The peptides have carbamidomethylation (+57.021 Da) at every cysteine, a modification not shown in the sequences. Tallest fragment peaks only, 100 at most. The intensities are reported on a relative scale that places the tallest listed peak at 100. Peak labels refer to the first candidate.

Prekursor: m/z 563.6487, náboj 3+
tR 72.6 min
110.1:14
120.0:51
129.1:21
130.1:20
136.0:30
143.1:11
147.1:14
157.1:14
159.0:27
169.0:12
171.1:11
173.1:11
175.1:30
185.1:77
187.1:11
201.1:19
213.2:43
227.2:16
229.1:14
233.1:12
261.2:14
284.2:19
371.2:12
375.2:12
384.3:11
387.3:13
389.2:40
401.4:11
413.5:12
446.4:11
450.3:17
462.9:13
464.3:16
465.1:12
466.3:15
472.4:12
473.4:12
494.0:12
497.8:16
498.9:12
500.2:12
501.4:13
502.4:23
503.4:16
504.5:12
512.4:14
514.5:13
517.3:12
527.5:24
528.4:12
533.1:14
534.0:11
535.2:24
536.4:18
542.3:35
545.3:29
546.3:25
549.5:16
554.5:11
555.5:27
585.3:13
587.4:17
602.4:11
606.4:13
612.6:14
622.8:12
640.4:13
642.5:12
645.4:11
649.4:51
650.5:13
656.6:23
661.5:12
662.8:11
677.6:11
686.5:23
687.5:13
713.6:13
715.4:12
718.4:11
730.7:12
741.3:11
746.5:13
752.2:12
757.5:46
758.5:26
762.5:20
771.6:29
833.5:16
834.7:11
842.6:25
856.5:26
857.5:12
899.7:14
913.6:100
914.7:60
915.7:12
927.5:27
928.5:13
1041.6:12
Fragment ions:
y6: 649.4
imm. F: 120.0
b9: 757.5
y4: 389.2
b11: 927.5
b10: 856.5
b9 isotope: 758.5
b8: 686.5
y5: 502.4
y7: 762.5
y12++: 587.4
y8: 833.5
b11++: 464.3
y1: 147.1
y6 isotope: 650.5
b11 isotope: 928.5
b8 isotope: 687.5
b10 isotope: 857.5
Ranking:
1) KGSGEGIGAVAIFLGQGK, 99%
Theoretical neutral mass: 1687.9257 Da; Error: -0.9 ppm; Share of listed intensity explained: 23%; Backbone bonds with an ion: 9 of 17; From protein: ARID/BRIGHT DNA binding domain-containing protein (TGME49_246170, S8ERL9); Residues: 1967-1984; Organism: Toxoplasma gondii; Neutral mass: 1687.924 Da; Order not fixed by the main ion series: K1-G6, I7-G8, G15-G17

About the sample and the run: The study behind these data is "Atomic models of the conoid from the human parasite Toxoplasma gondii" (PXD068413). Source organism: Toxoplasma gondii. Protease for the digest: trypsin. Source instrument: Orbitrap Eclipse. Fragment tolerance: 0.5 m/z.